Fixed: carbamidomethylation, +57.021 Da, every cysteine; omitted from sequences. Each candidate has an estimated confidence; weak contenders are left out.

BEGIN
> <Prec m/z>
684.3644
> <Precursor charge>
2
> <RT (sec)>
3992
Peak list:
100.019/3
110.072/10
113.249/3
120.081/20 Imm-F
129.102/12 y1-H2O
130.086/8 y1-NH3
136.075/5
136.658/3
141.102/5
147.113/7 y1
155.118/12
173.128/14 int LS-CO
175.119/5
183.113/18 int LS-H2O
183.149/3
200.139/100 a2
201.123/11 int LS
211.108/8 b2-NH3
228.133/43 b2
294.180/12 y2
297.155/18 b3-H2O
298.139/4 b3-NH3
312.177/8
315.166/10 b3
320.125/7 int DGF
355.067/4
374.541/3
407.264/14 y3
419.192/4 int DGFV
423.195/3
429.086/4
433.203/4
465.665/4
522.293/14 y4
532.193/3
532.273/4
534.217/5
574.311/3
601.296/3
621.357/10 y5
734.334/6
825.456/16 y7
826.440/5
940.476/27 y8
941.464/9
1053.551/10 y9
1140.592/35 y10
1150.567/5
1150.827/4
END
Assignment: NLSLDGFVDLFK, probability 99%
Modified residues: none; Precursor mass error: +0.7 ppm; Organism: Pseudoramibacter alactolyticus; Neutral mass: 1366.714 Da; Stretches of unproven order: N1-L2, G6-F7

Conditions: The study covers Anaerostipes caccae and Pseudoramibacter alactolyticus. Conditions of this sample: material: cells; time: mid-exponential phase. Cleaved with trypsin. Measured on Q Exactive (HCD).